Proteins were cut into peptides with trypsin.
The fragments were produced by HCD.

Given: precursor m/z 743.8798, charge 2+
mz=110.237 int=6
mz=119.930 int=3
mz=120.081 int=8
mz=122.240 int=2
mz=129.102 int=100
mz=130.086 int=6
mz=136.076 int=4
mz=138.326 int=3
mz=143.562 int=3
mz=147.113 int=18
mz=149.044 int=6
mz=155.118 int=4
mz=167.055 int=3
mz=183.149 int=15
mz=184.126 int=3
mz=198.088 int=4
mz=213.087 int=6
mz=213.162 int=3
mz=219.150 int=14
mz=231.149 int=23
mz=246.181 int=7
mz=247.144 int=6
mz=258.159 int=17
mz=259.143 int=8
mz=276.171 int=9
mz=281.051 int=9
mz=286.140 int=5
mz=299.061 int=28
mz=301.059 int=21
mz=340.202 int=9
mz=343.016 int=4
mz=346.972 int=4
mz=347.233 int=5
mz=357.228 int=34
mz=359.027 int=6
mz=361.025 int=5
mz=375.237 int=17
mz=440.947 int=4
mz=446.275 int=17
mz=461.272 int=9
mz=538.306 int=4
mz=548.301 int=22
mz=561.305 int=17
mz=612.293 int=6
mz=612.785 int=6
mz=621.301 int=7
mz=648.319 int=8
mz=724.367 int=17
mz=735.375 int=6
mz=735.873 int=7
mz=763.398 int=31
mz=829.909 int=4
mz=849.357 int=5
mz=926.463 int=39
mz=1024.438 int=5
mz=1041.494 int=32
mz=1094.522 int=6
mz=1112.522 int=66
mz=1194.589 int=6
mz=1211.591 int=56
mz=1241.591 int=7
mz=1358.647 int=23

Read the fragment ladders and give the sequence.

The precursor's neutral mass is 1485.745 Da, given m/z 743.8798 and charge 2+.

y series, reading in from the C-terminus, initial value water plus a proton (19.018):
y1 147.113: +128.095 = K
y2 246.181: +99.068 = V
y3 347.233: +101.052 = T
y4 461.272: +114.039 = N
y5 548.301: +87.029 = S
y7 763.398: +215.097 = a gap that may be N + T, or Q + S (this step gives no order)
y8 926.463: +163.065 = Y
y9 1041.494: +115.031 = D
y10 1112.522: +71.028 = A
y11 1211.591: +99.069 = V
y12 1358.647: +147.056 = F
Interval from the last y ion to the full peptide (MH+): 128.11 = K

b ions in order from the N-terminus, measured from a proton (1.007):
b2 276.171: +275.164 = a gap that may be F + K (this step gives no order)
b3 375.237: +99.066 = V
b4 446.275: +71.038 = A
b5 561.305: +115.030 = D
b6 724.367: +163.062 = Y
b(n) 1241.591: +517.224 = an unread stretch
Subtracting water and the last b ion from MH+: 227.15 = a gap that may be A + R, or K + V (this step gives no order)

From these steps alone: KFVADY[215.097]SNTVK.

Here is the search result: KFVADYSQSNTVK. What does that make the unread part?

215.097 = SQ (calculated 215.091)
Its calculated mass is 1485.746 Da, and the precursor gives 1485.745.

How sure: confident
Fragment annotation: y1 at 147.113 | y2 at 246.181 | y3 at 347.233 | y4 at 461.272 | y5 at 548.301 | y7 at 763.398 | y8 at 926.463 | y9 at 1041.494 | y10 at 1112.522 | y11 at 1211.591 | y12 at 1358.647 | b2 at 276.171 | b3 at 375.237 | b4 at 446.275 | b5 at 561.305 | b6 at 724.367 | b11 at 1241.591 | b11^2 at 621.301 | y1-H2O at 129.102 | y1-NH3 at 130.086 | y9-NH3 at 1024.438 | y10-H2O at 1094.522 | b2-H2O at 258.159 | b2-NH3 at 259.143 | b3-H2O at 357.228 | b11-H2O^2 at 612.293 | b11-NH3^2 at 612.785 | prec-NH3^2 at 735.375 | internal-FV-CO at 219.150 | internal-FV at 247.144 | internal-VAD at 286.140 | immonium F at 120.081 | immonium Y at 136.076 | prec-NH3^2 M+1 at 735.873